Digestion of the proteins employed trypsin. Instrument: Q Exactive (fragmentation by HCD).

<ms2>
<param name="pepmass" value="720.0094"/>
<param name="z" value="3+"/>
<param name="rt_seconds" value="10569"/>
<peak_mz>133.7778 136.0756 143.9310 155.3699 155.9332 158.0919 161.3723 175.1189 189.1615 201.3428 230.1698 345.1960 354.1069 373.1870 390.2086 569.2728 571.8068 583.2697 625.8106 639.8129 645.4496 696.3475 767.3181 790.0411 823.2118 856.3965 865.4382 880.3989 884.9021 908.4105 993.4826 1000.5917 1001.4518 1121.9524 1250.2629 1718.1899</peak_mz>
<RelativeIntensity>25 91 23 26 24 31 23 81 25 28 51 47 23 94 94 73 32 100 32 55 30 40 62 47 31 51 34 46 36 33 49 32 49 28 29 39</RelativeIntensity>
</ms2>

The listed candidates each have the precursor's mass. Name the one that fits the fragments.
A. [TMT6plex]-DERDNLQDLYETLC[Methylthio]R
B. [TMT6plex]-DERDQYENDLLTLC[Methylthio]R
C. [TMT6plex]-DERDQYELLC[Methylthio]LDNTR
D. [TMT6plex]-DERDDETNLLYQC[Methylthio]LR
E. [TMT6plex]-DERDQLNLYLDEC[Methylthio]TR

C; [TMT6plex]-DERDQYELLC[Methylthio]LDNTR. Per candidate, the matched b and y ions number 3 for A, 5 for B, 11 for C, 3 for D and 3 for E.

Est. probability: 0.99
Fragment assignments: 175.12 = y1; 390.21 = y3; 767.32 = y6; 880.40 = y7; 993.48 = y8; 345.20 = b1; 373.19 = b4++; 583.27 = b7++; 639.81 = b8++; 696.35 = b9++; 884.90 = b12++; 158.09 = y1-NH3; 856.40 = b5-NH3; 136.08 = imm Y; 230.17 = tag ion